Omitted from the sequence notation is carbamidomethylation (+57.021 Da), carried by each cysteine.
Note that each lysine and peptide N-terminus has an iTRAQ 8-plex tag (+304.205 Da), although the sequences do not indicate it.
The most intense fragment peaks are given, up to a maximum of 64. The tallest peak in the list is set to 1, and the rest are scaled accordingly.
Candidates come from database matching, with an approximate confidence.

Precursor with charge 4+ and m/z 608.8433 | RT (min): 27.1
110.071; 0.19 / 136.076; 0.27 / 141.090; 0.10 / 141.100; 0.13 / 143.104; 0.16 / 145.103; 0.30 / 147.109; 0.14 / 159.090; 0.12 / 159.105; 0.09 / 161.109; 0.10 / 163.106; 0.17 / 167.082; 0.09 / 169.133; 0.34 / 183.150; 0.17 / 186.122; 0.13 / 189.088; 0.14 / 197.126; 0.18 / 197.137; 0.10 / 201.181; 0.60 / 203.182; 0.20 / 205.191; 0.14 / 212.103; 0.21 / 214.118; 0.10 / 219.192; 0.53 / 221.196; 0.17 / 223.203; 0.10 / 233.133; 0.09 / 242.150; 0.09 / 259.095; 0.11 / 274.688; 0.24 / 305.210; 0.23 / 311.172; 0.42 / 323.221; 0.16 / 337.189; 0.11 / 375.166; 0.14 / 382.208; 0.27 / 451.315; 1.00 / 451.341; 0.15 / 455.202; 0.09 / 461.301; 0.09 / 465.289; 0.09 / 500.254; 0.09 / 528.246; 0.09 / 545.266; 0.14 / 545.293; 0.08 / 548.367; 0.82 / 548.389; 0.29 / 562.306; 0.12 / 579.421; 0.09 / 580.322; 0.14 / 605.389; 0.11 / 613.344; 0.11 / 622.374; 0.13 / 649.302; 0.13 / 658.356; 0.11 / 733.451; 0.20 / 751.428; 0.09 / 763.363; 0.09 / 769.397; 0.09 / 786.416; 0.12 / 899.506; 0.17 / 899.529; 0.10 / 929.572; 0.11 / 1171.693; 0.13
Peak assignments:
m/z 451.315: y1
m/z 622.374: y4
m/z 751.428: y5
m/z 1171.693: y9
m/z 580.322: b3
m/z 562.306: b3-H2O
m/z 305.210: tag ion
Peptide call: SSTPVNEEIPPLLEGGGK, probability 0.90
Formula: C93[13C]14H178N26[15N]2O35 | Precursor mass error: +0.9 ppm | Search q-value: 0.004 | Precursor neutral mass: 2431.344 Da | Order not fixed by the main ion series: S1-T3, P4-I9, P10-L13

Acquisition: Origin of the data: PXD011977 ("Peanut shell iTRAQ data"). The sample under study is from Arachis hypogaea. Conditions of this sample: run type: fraction series; material: shell; extract: high-pH reversed-phase peptide fraction; itraq channels: mixed treatment conditions. Proteins were digested with trypsin. The measurements were made on TripleTOF 5600.